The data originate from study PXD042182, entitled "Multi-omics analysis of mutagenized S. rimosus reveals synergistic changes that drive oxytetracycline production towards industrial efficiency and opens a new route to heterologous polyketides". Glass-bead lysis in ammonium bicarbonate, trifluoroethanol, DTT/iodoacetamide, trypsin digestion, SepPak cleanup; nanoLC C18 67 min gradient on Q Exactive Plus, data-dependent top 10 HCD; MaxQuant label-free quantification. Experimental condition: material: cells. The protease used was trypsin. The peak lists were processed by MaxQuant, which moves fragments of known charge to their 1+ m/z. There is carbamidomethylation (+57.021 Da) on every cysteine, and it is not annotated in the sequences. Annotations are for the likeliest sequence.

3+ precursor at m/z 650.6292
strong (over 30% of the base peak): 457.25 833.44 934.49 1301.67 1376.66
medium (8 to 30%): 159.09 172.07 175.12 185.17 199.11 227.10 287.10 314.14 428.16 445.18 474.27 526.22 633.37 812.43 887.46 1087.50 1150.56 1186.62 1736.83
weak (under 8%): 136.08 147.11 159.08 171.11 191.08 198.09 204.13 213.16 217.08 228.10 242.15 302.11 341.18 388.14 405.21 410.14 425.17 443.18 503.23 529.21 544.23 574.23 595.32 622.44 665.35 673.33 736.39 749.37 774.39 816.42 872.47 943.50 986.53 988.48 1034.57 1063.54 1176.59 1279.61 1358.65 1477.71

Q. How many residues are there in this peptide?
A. Peptide length = 18 residues.

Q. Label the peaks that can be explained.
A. y_1 175.12 | y_4 457.25 | y_6 665.35 | y_7 736.39 | y_8 833.44 | y_9 934.49 | y_10 1063.54 | y_11 1150.56 | y_12 1279.61 | y_13 1376.66 | y_14 1477.71 | b_2 172.07 | b_3 287.10 | b_5 574.23 | y_8-NH3 816.42 | y_13-H2O 1358.65 | int TP-CO 171.11 | int TP 199.11 | int ES 217.08 | int PE 227.10 | int DW 302.11 | int PES 314.14 | int TPAA 341.18 | int PESE 443.18 | int PESET 544.23 | imm. W 159.09

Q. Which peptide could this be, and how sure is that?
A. GNDWTPESETPAAHPNAR
Reliability: 0.99

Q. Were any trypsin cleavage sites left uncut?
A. Count: 0.

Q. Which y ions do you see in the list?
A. y1, y4, y6, y7, y8, y9, y10, y11, y12, y13 and y14.